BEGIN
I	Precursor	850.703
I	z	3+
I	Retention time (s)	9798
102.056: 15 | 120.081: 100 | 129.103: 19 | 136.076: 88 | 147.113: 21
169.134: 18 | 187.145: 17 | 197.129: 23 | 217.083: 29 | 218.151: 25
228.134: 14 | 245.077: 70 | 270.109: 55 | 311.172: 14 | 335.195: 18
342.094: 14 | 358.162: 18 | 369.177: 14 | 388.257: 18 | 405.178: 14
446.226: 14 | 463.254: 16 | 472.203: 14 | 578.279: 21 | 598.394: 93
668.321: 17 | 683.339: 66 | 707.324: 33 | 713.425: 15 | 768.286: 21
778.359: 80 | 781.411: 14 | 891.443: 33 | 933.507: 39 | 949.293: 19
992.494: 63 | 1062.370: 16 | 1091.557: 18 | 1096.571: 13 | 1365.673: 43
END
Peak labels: 147.11 y1; 335.20 y3; 463.25 y4; 578.28 y5; 707.32 y6; 778.36 y7; 891.44 y8; 446.23 y8(2+); 992.49 y9; 1091.56 y10; 245.08 b2; 949.29 b8; 1062.37 b9; 129.10 y1-18; 342.09 b3-18; 102.06 a1; 217.08 a2; 120.08 F immonium; 136.08 Y immonium
Call: EDDEDSEELYSFVTLAEDQSTK [almost certain, 99%]
Chemical formula: C107H160N24O48; Theoretical neutral mass: 2549.0817 Da; Intensity explained: 55%; Backbone bonds with an ion: 12 of 21; Species: Chlorella vulgaris; Residues the ladder does not order: E1-D2, D3-E8, Y10-F12, S20-T21

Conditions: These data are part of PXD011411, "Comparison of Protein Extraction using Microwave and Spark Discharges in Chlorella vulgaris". Material from Chlorella vulgaris was analysed. Digestion enzyme: trypsin. Tandem mass spectra were obtained on Q Exactive by means of HCD fragmentation.